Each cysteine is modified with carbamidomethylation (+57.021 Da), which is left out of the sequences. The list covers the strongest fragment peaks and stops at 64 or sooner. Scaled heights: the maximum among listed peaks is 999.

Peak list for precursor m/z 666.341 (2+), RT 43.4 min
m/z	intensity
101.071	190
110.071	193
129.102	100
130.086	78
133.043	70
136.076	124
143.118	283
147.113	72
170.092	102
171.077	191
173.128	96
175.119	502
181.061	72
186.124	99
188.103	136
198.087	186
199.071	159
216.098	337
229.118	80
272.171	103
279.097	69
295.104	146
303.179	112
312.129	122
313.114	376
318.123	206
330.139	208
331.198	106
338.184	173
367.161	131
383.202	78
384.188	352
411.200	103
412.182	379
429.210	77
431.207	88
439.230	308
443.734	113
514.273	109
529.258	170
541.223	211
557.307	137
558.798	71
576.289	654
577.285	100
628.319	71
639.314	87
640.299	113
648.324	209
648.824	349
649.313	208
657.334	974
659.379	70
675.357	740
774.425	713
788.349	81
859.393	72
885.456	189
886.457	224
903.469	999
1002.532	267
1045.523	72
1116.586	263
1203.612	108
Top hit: QSNVEVVHTYR - 0.99
Cleavages seen: 10 of 10 | Protein match: Protein NDRG1 (NDRG1, Q92597) | Position in protein: 202-212
Peak annotations: 903.469: y7+, 657.334: precursor-H2O++, 675.357: y5+, 774.425: y6+, 576.289: y4+, 175.119: y1+, 412.182: b4-NH3+, 313.114: b3-NH3+, 216.098: b2+, 439.230: y3+, 1002.532: y8+, 1116.586: y9+, 541.223: b5-NH3+, 330.139: b3+, 110.071: imm H, 101.071: a1+, 885.456: y7-H2O+, 198.087: b2-H2O+, 338.184: y2+, 199.071: b2-NH3+, 188.103: a2+, 136.076: imm Y, 312.129: b3-H2O+, 640.299: b6-NH3+, 1203.612: y10+, 411.200: b4-H2O+, 639.314: b6-H2O+, 229.118: internal VE, 429.210: b4+, 558.798: y9++

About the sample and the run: Taxonomy: Homo sapiens. Spectra were acquired by HCD fragmentation.